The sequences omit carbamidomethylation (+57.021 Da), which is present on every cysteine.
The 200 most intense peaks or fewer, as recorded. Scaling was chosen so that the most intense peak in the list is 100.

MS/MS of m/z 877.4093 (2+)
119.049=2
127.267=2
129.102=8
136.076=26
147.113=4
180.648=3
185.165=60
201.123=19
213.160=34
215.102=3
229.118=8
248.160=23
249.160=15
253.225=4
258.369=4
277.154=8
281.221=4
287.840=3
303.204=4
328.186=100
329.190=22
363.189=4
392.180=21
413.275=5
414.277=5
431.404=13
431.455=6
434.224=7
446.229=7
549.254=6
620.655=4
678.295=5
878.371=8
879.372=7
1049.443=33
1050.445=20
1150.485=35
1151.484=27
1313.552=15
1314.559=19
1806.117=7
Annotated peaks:
147.113	y1
248.160	y2
363.189	y3
434.224	y4
549.254	y5
678.295	y6
1049.443	y10
1150.485	y11
1313.552	y12
213.160	b2
328.186	b3
129.102	y1-H2O
185.165	a2
201.123	int DL-CO
215.102	int VD
229.118	int DL
249.160	int LY-CO
277.154	int LY
392.180	int DLY
136.076	imm. Y
329.190	b3 13C
1050.445	y10 13C
1151.484	y11 13C
1314.559	y12 13C
Peptide candidates:
1) IVDLYTGNAEEDADTK | 0.99
Modified residues: none | Formula: C74H116N18O31 | Residues whose order the peaks leave open: I1-V2, G7-E10

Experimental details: Sample source (organism): Homo sapiens. Fragmentation by HCD.